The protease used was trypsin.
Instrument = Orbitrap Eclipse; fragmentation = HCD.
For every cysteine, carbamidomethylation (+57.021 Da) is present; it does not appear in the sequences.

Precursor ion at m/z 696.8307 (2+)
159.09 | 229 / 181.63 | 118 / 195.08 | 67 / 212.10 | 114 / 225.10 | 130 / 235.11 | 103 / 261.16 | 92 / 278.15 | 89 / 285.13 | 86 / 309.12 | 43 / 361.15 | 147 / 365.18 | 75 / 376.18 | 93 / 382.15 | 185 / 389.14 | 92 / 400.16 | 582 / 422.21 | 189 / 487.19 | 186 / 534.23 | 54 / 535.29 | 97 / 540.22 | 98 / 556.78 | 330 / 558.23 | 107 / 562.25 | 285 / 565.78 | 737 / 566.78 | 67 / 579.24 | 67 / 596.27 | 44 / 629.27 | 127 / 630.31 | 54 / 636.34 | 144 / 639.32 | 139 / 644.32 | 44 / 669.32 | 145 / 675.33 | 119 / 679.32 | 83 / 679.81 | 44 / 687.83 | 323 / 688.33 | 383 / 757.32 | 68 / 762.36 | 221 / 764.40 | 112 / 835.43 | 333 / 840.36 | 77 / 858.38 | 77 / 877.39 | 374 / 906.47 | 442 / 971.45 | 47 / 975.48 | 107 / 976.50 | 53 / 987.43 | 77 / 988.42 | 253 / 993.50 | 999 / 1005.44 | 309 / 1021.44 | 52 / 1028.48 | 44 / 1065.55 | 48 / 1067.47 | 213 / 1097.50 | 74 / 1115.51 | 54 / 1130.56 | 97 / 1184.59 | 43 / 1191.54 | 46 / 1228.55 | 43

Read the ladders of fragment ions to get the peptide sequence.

With a charge of 2+, the precursor at m/z 696.8307 amounts to 1391.647 Da as a neutral molecule.

y ladder from the C-terminus, baseline water + proton = 19.018:
y2 278.15: +259.13 = a gap consistent with K + M
y3 365.18: +87.03 = S
y4 422.21: +57.03 = G
y5 535.29: +113.08 = L/I
y6 636.34: +101.05 = T
y7 764.40: +128.06 = Q
y8 835.43: +71.03 = A
y9 906.47: +71.04 = A
y10 993.50: +87.03 = S
y11 1130.56: +137.06 = H
From the last y ion to the intact peptide (MH+): 262.09 = a gap consistent with D + F, or M + M

b series from the N-terminal end, starting value H+ (1.007):
b ion 400.16: +399.15 = an unread stretch
b ion 487.19: +87.03 = S
b ion 558.23: +71.04 = A
b ion 629.27: +71.04 = A
b ion 757.32: +128.05 = Q
b ion 858.38: +101.06 = T
b ion 971.45: +113.07 = L/I
b ion 1028.48: +57.03 = G
b ion 1115.51: +87.03 = S
From the final b ion to the full peptide (MH+, water subtracted): 259.13 = a gap consistent with K + M

Sequence with mass gaps: [262.09]HSAAQTLGS[259.13]. L = Leu or Ile.

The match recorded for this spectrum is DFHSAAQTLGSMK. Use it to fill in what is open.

DF weighs 262.095, for the gap of 262.09.
MK weighs 259.135, for the gap of 259.13.
The whole peptide comes to 1391.650 Da, against 1391.647 measured.

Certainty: 0.99
Annotated peaks: y2 (278.15) | y3 (365.18) | y4 (422.21) | y5 (535.29) | y6 (636.34) | y7 (764.40) | y8 (835.43) | y9 (906.47) | y10 (993.50) | y11 (1130.56) | y11++ (565.78) | y12++ (639.32) | b3 (400.16) | b4 (487.19) | b5 (558.23) | b6 (629.27) | b7 (757.32) | b8 (858.38) | b9 (971.45) | b10 (1028.48) | b11 (1115.51) | y11-H2O++ (556.78) | y12-H2O++ (630.31) | b3-H2O (382.15) | b5-H2O (540.22) | b8-H2O (840.36) | b11-H2O (1097.50) | a2 (235.11) | parent-H2O++ (687.83) | internal HS (225.10) | internal FH (285.13) | parent-H2O++ isotope (688.33)